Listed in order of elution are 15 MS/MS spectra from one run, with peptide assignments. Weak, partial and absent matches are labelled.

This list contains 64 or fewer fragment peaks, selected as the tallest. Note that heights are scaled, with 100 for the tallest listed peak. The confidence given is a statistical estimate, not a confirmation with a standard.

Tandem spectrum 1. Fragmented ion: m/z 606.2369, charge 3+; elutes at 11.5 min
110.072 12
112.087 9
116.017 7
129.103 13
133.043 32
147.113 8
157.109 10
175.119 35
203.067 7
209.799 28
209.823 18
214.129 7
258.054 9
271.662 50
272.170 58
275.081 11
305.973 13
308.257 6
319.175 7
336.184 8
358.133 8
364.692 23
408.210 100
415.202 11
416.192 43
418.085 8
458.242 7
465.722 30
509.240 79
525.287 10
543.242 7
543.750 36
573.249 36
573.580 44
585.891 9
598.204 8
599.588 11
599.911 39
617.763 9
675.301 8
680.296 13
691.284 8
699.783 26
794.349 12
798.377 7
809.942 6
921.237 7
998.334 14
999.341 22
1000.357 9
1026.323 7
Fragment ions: none made
Match: unknown

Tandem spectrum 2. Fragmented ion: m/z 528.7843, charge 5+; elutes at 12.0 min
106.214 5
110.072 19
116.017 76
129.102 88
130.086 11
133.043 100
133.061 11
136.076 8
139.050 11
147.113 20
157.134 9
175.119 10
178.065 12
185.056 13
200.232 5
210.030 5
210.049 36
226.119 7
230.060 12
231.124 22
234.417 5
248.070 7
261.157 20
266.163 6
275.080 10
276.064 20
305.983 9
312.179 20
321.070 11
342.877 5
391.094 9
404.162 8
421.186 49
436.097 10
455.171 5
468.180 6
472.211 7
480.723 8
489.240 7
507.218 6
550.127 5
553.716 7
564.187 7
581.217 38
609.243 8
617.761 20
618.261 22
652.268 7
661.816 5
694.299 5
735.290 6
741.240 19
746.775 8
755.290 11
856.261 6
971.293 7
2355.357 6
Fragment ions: y1 (147.113); y2 (261.157); y3 (421.186); y4 (581.217); y5 (741.240); y7 (971.293); b2 (266.163); b7(2+) (480.723); b9(2+) (617.761); b11(2+) (755.290); y1-H2O (129.102); y1-NH3 (130.086); y3-NH3 (404.162); y4-NH3 (564.187); b7-NH3(2+) (472.211); b9-NH3(2+) (609.243); b11-NH3(2+) (746.775); internal DC(+57.02)D (391.094); internal C(+57.02)DC(+57.02) (436.097); H immonium (110.072); C(cam) immonium (133.043); Y immonium (136.076); b9(2+) isotope (618.261)
Match: KHYKEC(+57.02)NC(+57.02)NC(+57.02)DC(+57.02)DDC(+57.02)C(+57.02)C(+57.02)NK - near certain
Elemental formula: C97H150N34O39S7
Monoisotopic mass: 2638.8844 Da
Precursor mass error: +0.3 ppm
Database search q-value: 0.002
Protein: Spore coat protein CotA (cotA, Q186G8)
Protein's organism: Clostridioides difficile

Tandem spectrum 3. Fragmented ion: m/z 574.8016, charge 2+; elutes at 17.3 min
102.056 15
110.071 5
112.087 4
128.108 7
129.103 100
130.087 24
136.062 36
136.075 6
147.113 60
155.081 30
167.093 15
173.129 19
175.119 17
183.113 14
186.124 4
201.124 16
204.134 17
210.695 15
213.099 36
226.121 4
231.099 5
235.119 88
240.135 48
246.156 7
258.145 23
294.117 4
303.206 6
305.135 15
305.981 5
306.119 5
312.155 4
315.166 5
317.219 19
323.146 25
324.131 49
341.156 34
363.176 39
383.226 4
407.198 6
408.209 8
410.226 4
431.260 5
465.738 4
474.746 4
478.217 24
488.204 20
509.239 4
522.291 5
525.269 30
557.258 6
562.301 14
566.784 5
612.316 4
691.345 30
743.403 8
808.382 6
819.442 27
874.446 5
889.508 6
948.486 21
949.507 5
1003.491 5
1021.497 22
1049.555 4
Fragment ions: y1 (147.113); y3 (303.206); y4 (431.260); y5 (562.301); y6 (691.345); y7 (819.442); y7(2+) (410.226); y8 (948.486); y8(2+) (474.746); y9(2+) (525.269); b2 (201.124); y1-H2O (129.103); y1-NH3 (130.087); y8-H2O(2+) (465.738); b2-H2O (183.113); b3-H2O (312.155); a2 (173.129); E immonium (102.056)
Match: VTEKEMQGVK - near certain
Elemental formula: C48H85N13O17S
Monoisotopic mass: 1147.5907 Da
Precursor mass error: -1.8 ppm
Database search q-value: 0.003
Protein: tRNA dimethylallyltransferase (miaA, Q187T5)
Protein's organism: Clostridioides difficile

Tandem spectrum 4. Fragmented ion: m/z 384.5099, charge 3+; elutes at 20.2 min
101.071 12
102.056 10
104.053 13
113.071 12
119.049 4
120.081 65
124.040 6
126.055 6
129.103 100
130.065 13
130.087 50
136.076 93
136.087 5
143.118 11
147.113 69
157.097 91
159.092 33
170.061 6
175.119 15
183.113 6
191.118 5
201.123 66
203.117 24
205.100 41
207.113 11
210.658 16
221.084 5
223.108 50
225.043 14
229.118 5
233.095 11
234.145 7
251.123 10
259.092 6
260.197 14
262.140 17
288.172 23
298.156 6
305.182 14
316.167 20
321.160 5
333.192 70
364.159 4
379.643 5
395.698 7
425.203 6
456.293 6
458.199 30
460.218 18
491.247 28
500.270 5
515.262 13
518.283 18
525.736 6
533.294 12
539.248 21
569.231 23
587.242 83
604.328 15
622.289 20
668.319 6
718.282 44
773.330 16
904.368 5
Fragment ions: y1 (147.113); y2 (333.192); y6(2+) (395.698); y7(2+) (460.218); y8(2+) (525.736); b2 (233.095); y1-H2O (129.103); y1-NH3 (130.087); y2-NH3 (316.167); a2 (205.100); internal GRED (458.199); E immonium (102.056); M immonium (104.053); W immonium (159.092)
Match: TMEGREDWK - very likely
Elemental formula: C48H74N14O17S
Monoisotopic mass: 1150.5077 Da
Precursor mass error: +0.1 ppm
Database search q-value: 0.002
Protein: Nitrilase (Carbon-nitrogen hydrolase) (CD630_28420, Q183S8)
Protein's organism: Clostridioides difficile

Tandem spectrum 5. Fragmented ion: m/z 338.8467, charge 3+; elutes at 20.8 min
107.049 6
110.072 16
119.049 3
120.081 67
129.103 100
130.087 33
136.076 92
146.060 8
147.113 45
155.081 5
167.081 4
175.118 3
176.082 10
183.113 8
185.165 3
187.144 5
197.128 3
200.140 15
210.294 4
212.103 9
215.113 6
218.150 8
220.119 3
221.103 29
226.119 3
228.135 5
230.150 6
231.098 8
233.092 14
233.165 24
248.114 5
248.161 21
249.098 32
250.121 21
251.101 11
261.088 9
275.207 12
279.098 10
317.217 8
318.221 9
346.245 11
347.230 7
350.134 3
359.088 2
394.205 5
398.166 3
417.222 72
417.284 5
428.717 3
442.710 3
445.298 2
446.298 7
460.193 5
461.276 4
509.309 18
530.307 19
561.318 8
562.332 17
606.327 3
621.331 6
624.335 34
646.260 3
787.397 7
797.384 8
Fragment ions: y1 (147.113); y2 (275.207); y3 (346.245); y4 (509.309); y5 (624.335); y6 (787.397); y6(2+) (394.205); b2 (228.135); y1-H2O (129.103); y1-NH3 (130.087); y5-H2O (606.327); y7-NH3(2+) (442.710); a2 (200.140); internal DYA (350.134); Y immonium (136.076)
Match: INYDYAKK - near certain
Elemental formula: C47H71N11O14
Monoisotopic mass: 1013.5182 Da
Precursor mass error: +0.1 ppm
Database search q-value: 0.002
Protein: Ferrous iron transport protein B (feoB, Q18C39)
Protein's organism: Clostridioides difficile

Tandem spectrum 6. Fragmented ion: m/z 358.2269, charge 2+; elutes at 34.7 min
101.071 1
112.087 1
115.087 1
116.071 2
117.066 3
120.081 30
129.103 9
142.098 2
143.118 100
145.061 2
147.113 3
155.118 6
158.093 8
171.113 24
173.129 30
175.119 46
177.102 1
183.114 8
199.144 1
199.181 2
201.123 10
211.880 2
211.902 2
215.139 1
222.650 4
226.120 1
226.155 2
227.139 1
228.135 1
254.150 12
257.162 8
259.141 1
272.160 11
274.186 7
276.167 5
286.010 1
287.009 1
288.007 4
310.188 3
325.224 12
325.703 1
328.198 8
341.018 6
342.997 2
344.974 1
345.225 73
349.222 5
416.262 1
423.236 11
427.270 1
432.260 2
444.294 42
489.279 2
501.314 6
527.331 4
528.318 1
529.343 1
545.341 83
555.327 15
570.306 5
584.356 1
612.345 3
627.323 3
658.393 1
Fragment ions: y1 (175.119); y2 (274.186); y3 (345.225); y4 (444.294); y4(2+) (222.650); y5 (545.341); b2 (171.113); b3 (272.160); y1-NH3 (158.093); y2-NH3 (257.162); y3-NH3 (328.198); y4-NH3 (427.270); y5-H2O (527.331); y5-NH3 (528.318); b3-H2O (254.150); a2 (143.118); precursor-H2O(2+) (349.222); internal TV-CO (173.129); internal TV-H2O (183.114); internal TV (201.123); internal LT (215.139); R-NH3 immonium (112.087)
Match: GLTVAVR - very likely
Elemental formula: C31H58N10O9
Monoisotopic mass: 714.4388 Da
Precursor mass error: +0.6 ppm
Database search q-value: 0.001
Protein: Exosporium cysteine rich protein (CdeC, Q18AS2)
Protein's organism: Clostridioides difficile

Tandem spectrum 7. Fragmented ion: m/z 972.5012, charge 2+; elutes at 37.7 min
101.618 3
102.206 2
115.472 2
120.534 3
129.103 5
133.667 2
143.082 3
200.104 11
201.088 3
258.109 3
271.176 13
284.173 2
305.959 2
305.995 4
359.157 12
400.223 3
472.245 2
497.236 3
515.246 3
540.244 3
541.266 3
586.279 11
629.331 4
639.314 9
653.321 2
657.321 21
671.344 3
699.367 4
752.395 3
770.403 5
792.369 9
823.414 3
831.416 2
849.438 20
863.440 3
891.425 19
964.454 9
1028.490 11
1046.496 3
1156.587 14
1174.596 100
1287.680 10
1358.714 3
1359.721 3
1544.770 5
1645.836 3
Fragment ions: none made
Match: not identified

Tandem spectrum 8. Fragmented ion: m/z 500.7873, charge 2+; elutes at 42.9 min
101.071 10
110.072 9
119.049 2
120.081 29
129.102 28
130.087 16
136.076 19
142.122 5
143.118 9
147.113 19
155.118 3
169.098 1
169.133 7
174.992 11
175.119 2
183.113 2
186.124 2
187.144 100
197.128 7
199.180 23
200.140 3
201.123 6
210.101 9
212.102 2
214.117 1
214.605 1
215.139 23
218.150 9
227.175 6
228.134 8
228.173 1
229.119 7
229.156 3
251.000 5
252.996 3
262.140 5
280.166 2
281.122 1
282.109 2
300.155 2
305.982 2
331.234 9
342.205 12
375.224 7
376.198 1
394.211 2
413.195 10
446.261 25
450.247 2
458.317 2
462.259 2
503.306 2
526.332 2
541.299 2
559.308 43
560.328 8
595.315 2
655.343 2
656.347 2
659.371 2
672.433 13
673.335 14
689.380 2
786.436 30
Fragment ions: y1 (147.113); y2 (262.140); y3 (375.224); y4 (462.259); y5 (559.308); y7 (786.436); b2 (215.139); y1-H2O (129.102); y1-NH3 (130.087); y5-H2O (541.299); y6-H2O (655.343); b2-H2O (197.128); a2 (187.144); internal SL-H2O (183.113); internal II-CO (199.180); internal IN-CO (200.140); internal SL (201.123); internal NP (212.102); internal II (227.175); internal IN (228.134); internal LD (229.119)
Match: TIINPSLDK - very likely
Elemental formula: C44H77N11O15
Monoisotopic mass: 999.5601 Da
Precursor mass error: -0.0 ppm
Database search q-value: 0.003
Protein: Transcription antiterminator, PTS operon regulator (CD630_23280, Q185K2)
Protein's organism: Clostridioides difficile

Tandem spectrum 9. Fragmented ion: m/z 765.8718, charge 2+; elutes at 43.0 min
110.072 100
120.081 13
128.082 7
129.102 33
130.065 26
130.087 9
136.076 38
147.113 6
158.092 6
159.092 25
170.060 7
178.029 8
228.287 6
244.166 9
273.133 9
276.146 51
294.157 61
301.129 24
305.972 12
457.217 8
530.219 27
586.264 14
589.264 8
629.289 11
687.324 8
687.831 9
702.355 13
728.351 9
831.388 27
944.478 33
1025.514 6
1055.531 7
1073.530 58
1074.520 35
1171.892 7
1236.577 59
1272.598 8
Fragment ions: none made
Match: none found

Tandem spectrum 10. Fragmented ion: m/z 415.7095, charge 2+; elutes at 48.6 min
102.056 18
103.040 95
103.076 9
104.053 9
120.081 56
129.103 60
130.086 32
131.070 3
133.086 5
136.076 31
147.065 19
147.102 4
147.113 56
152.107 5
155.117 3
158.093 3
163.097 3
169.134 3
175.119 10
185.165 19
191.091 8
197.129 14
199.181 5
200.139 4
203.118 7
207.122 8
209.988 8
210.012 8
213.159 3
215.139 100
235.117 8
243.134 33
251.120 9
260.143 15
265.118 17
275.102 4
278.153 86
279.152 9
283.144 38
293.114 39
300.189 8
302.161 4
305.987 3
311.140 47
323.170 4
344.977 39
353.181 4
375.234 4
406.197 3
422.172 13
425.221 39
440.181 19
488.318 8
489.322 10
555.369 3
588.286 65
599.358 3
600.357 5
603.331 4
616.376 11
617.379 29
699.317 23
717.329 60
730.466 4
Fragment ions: none made
Match: no reliable match

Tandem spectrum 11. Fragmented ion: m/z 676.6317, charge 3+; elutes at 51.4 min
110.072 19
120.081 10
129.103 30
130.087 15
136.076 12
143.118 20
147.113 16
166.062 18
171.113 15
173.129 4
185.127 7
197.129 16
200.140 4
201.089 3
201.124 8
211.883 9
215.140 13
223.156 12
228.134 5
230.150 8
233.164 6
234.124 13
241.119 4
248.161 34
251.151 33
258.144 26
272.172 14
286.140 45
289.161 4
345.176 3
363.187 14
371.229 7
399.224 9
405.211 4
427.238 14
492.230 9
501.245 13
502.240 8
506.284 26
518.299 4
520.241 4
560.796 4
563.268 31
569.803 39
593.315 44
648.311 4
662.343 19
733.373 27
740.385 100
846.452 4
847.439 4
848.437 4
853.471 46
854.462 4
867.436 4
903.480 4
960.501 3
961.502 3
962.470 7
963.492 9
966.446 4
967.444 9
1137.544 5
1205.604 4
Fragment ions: none made
Match: no reliable match

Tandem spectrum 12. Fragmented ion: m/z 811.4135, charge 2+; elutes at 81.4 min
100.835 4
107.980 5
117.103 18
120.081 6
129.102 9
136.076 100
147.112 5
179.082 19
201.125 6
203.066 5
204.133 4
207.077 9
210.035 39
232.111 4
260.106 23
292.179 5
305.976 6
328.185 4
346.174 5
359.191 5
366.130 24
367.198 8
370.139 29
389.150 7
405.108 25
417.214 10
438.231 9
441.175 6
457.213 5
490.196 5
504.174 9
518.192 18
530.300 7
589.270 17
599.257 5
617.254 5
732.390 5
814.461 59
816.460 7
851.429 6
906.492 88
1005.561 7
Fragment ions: y1 (147.112); y8 (906.492); y9 (1005.561); b2 (260.106); b3 (389.150); b4 (504.174); b5 (617.254); y1-H2O (129.102); y3-H2O (359.191); a2 (232.111); internal DLV (328.185); internal PTF (346.174); internal C(+57.02)ED (405.108); internal PTFA (417.214); internal C(+57.02)EDL (518.192); internal PTFAI (530.300); F immonium (120.081)
Match: VC(+57.02)EDLVPTFAIETK - likely

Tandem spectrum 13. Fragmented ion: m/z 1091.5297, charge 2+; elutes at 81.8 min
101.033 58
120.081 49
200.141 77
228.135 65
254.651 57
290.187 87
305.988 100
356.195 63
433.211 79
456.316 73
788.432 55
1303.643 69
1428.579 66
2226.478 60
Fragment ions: y4 (456.316); y7 (788.432); y12 (1303.643); b2 (228.135); b3 (356.195); a2 (200.141)
Match: NIQSYC(+57.02)IGSEEIMSNPLVK - very likely
Elemental formula: C93H152N24O32S2
Monoisotopic mass: 2181.0446 Da
Precursor mass error: +0.1 ppm
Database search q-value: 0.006
Protein: Cell wall binding protein cwp11 (cwp11, Q183N0)
Protein's organism: Clostridioides difficile

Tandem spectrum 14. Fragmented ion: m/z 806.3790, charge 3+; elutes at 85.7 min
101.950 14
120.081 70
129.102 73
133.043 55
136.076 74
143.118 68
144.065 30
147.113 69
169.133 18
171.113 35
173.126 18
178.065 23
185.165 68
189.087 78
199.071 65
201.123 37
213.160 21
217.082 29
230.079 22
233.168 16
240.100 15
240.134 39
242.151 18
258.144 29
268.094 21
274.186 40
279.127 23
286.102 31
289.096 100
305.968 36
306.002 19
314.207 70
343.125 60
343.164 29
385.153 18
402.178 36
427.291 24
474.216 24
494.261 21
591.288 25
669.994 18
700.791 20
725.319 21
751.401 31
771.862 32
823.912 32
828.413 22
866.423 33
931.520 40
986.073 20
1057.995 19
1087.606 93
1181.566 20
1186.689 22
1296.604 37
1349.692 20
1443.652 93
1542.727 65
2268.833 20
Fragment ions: y1 (147.113); y4 (494.261); y6 (751.401); y7 (866.423); y10 (1181.566); y10(2+) (591.288); y11 (1296.604); y12 (1443.652); y13 (1542.727); y13(2+) (771.862); y14(2+) (828.413); b2 (217.082); b5 (474.216); y1-H2O (129.102); y2-H2O (258.144); b2-H2O (199.071); b3-H2O (286.102); b4-H2O (343.125); a2 (189.087); internal LC(+57.02)Q (402.178); F immonium (120.081); C(cam) immonium (133.043)
Match: DTSGLC(+57.02)QIVFDTDVDKEAFEK - near certain
Elemental formula: C104H161N25O39S
Monoisotopic mass: 2416.1104 Da
Precursor mass error: +2.0 ppm
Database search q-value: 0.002
Protein: Aspartate--tRNA ligase (aspS, Q183H4)
Protein's organism: Clostridioides difficile
Probably mixed in: SILLVGVGGQGTILASK (2+, m/z 806.98): b2 (201.123); b3 (314.207); b4 (427.291); y10 (931.520); y12 (1087.606)

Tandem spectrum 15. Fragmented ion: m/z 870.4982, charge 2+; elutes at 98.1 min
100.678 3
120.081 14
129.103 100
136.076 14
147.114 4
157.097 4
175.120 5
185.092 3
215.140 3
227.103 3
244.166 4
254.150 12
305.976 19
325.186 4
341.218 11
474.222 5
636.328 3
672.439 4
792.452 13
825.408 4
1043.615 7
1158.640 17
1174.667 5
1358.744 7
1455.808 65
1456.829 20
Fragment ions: y1 (175.120); y6 (672.439); y9 (1043.615); y10 (1158.640); y12 (1358.744); y13 (1455.808); y14(2+) (792.452); b2 (157.097); a2 (129.103); internal PS (185.092)
Match: GVKPSLDELESLLIAR - very likely
Elemental formula: C77H134N20O25
Monoisotopic mass: 1738.9829 Da
Precursor mass error: -0.6 ppm
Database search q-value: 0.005
Protein: Thiamine biosynthesis protein ThiF (thiF, Q186R2)
Protein's organism: Clostridioides difficile

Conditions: The sample originates from Clostridioides difficile 630. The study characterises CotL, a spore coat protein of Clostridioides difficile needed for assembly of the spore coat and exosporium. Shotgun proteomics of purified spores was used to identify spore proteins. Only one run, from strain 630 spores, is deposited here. Sample details: strain: 630; material: spores; extract: total spore proteins, urea 8 M. Proteolysis was carried out with trypsin. Fragmentation: HCD; instrument: Q Exactive HF.